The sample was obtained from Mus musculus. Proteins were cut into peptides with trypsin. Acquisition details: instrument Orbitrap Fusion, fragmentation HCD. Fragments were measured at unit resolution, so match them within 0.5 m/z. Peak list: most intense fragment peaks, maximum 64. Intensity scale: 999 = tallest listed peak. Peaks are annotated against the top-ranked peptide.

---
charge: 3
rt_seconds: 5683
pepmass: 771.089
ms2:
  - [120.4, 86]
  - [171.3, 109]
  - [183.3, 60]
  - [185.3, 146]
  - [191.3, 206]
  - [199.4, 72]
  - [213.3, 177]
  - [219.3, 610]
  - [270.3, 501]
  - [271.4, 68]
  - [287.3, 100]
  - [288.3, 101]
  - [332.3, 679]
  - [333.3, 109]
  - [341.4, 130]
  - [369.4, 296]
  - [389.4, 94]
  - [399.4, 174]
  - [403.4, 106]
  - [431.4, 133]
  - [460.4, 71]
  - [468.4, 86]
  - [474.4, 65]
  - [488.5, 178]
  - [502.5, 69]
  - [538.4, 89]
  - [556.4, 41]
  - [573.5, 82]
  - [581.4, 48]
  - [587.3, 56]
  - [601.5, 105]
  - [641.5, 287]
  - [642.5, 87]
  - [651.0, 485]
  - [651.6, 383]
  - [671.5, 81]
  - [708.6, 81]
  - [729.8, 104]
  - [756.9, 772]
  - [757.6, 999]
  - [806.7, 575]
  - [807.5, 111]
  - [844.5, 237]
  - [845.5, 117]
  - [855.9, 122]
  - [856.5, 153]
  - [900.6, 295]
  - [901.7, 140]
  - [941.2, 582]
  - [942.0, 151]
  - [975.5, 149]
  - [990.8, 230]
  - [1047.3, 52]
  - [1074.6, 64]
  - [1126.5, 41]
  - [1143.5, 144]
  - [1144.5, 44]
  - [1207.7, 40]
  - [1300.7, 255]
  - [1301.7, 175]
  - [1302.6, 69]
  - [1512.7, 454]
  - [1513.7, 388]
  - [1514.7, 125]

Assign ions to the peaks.
y3 at 403.4, y4 at 474.4, y7 at 844.5, y8 at 975.5, y9 at 1074.6, y11 at 1300.7, y11++ at 651.0, y12++ at 708.6, y13 at 1512.7, y13++ at 756.9, y14++ at 806.7, y15++ at 855.9, y17++ at 941.2, y18++ at 990.8, y19++ at 1047.3, b2 at 219.3, b3 at 332.3, b4 at 431.4, b6 at 601.5, a2 at 191.3, a5 at 460.4, a6 at 573.5, b5 or y8++ at 488.5, imm(F) at 120.4, y7 iso1 at 845.5, y11 iso1 at 1301.7, y13 iso1 at 1513.7

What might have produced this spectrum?
- AFLVGIVVPDPEVMPSWAQKK: high

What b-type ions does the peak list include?
b2, b3, b4 and b6.

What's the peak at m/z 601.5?
The m/z 601.5 peak is b6, meaning the first 6 residues (AFLVGI), charge 1+.

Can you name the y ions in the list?
y3, y4, y7, y8, y9, y11, y12, y13, y14, y15, y17, y18 and y19.